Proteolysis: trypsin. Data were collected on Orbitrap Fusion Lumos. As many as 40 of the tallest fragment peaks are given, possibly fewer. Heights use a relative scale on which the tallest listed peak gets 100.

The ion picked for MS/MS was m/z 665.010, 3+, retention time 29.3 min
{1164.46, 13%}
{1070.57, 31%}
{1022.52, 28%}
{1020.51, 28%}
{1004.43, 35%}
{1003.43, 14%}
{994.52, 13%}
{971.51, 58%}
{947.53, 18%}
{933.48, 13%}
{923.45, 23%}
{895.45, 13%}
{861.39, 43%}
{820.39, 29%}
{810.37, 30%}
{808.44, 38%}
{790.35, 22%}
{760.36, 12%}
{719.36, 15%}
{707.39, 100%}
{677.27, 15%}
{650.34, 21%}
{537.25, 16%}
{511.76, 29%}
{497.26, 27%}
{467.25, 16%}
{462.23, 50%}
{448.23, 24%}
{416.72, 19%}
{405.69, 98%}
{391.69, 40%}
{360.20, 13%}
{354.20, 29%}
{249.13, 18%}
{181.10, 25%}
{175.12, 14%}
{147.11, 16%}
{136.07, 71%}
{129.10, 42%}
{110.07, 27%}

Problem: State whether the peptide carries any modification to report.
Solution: Yes. What should be reported: carbamidomethylation on C6.

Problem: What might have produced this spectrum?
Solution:
1. RQHDLC[Carbamidomethyl]IVYTPLHGAGR (prob. 0.99)

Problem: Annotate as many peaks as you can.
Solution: 707.39 = y(7)+ | 405.69 = b(6)++ | 136.07 = imm. Y | 971.51 = y(9)+ | 462.23 = b(7)++ | 808.44 = y(8)+ | 1070.57 = y(10)+ | 810.37 = b(6)+ | 511.76 = b(8)++ | 354.20 = y(7)++ | 1022.52 = b(8)+ | 110.07 = imm. H | 497.26 = y(5)+ | 923.45 = b(7)+ | 650.34 = b(5)+ | 249.13 = y(5)++ | 537.25 = b(4)+ | 175.12 = y(1)+ | 360.20 = y(4)+ | 895.45 = a(7)+ | 994.52 = a(8)+
Probably mixed in: RTGC[Carbamidomethyl]DSLAISIGTSHGAYK, charge 3, m/z 665.33; its peaks: 147.11 = y(1)+ | 677.27 = b(6)+ | 790.35 = b(7)+ | 820.39 = y(8)+ | 861.39 = b(8)+ | 933.48 = y(9)+ | 1020.51 = y(10)+